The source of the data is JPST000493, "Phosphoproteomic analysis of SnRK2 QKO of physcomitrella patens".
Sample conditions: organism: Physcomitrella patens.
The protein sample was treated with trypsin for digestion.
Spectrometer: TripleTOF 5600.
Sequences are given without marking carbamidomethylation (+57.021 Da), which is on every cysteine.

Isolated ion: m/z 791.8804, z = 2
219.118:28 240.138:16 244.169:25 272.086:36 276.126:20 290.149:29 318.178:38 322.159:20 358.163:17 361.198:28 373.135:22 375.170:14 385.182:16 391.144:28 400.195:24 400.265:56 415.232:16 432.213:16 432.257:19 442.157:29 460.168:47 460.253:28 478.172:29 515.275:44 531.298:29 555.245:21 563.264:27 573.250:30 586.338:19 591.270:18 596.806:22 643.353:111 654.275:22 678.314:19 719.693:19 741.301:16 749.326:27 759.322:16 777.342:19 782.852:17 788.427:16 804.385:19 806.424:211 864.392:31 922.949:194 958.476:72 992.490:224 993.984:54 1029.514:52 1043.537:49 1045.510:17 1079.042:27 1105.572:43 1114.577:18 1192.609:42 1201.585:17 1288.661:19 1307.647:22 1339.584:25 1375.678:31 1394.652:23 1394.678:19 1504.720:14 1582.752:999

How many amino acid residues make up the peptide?
A total of 14 residues.

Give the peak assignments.
precursor: 1582.752
y8: 992.490
y7: 806.424
y6: 643.353
y3: 400.265
b5-H2O: 460.168
y9: 1105.572
y10: 1192.609
b6-H2O: 573.250
b5: 478.172
b4: 391.144
a6: 563.264
y2: 244.169
b12: 1339.584
internal GADR: 400.195
b4-H2O: 373.135
y10^2+: 596.806
y11: 1307.647
y12: 1394.678
b7: 777.342
y5: 586.338
b6: 591.270
b7-H2O: 759.322

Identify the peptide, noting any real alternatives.
STSDSIWYGADRPK (very high, 99%)

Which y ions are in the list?
y2, y3, y5, y6, y7, y8, y9, y10, y11 and y12.